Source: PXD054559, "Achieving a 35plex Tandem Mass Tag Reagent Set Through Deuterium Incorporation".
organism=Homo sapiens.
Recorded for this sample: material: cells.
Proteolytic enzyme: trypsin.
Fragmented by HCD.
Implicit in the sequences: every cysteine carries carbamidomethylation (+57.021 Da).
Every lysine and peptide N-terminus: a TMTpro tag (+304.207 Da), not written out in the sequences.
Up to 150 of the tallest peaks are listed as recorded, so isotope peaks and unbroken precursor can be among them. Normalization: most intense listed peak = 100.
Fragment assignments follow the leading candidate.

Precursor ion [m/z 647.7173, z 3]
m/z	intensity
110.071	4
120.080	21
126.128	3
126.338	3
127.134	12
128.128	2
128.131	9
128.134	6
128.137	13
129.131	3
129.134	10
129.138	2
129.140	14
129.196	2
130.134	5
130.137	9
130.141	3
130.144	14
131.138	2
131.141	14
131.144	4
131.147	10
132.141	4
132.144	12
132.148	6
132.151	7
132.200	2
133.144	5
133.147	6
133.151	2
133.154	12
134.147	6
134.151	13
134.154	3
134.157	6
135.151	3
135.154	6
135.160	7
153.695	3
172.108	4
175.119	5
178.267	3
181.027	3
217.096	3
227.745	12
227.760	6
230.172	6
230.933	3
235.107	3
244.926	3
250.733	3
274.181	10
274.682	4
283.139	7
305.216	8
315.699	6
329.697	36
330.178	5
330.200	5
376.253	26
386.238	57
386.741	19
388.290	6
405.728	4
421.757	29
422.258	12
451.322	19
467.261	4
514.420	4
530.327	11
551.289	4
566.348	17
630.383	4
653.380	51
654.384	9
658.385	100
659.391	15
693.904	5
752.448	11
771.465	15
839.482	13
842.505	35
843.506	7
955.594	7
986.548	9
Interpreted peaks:
m/z 120.080: imm. F
m/z 126.128: reporter ion
m/z 127.134: reporter ion
m/z 128.128: reporter ion
m/z 128.131: reporter ion
m/z 128.134: reporter ion
m/z 128.137: reporter ion
m/z 129.131: reporter ion
m/z 129.134: reporter ion
m/z 129.138: reporter ion
m/z 129.140: reporter ion
m/z 130.134: reporter ion
m/z 130.137: reporter ion
m/z 130.141: reporter ion
m/z 130.144: reporter ion
m/z 131.138: reporter ion
m/z 131.141: reporter ion
m/z 131.144: reporter ion
m/z 131.147: reporter ion
m/z 132.141: reporter ion
m/z 132.144: reporter ion
m/z 132.148: reporter ion
m/z 132.151: reporter ion
m/z 133.144: reporter ion
m/z 133.147: reporter ion
m/z 133.151: reporter ion
m/z 133.154: reporter ion
m/z 134.147: reporter ion
m/z 134.151: reporter ion
m/z 134.154: reporter ion
m/z 134.157: reporter ion
m/z 135.151: reporter ion
m/z 135.154: reporter ion
m/z 135.160: reporter ion
m/z 217.096: internal FS-H2O
m/z 235.107: internal FS
m/z 283.139: internal PGQ
m/z 305.216: intact tag
m/z 376.253: b1
m/z 451.322: y1
m/z 467.261: internal PGQLA
m/z 530.327: b3
m/z 566.348: y2
m/z 653.380: y3
m/z 654.384: y3 13C
m/z 658.385: b4
m/z 659.391: b4 13C
m/z 752.448: y4
m/z 771.465: b5
m/z 839.482: y5
m/z 842.505: b6
m/z 843.506: b6 13C
m/z 955.594: b7
m/z 986.548: y6
Assignment: APGQLALFSVSDK
ID confidence: 0.99
Formula: C76[13C]14H147N17[15N]4O25 | Monoisotopic mass: 1940.1228 Da | Error: +3.7 ppm | Protein's organism: Homo sapiens | Precursor neutral mass: 1940.130 Da | Order not fixed by the main ion series: P2-G3